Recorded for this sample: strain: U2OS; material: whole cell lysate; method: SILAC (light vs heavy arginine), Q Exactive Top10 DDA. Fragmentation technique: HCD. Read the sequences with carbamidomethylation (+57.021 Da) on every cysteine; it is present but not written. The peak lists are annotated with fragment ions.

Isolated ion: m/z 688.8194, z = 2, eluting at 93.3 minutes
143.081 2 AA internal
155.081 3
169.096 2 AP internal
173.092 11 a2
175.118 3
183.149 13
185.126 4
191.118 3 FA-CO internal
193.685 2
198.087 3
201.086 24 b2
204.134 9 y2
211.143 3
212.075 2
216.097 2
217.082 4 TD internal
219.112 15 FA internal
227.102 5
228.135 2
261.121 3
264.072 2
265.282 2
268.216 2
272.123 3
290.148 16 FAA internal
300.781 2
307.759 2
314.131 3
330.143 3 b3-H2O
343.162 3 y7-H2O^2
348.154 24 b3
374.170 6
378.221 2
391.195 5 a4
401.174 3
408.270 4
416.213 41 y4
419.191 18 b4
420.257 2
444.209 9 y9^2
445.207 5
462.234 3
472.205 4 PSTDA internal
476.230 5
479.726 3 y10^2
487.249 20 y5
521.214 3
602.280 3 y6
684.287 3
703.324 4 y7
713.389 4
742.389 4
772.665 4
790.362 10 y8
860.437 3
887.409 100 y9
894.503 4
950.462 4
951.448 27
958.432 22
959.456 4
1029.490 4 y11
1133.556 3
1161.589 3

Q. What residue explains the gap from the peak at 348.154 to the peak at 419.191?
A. The gap comes to 71.037. The residue that fits is alanine (A), residue mass 71.037.

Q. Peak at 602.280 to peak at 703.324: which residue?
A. Gap of 101.044 observed, consistent with residue mass 101.048 for threonine (T).

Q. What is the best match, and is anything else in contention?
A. AEFAAPSTDAPDKG
Chance of being right: 0.99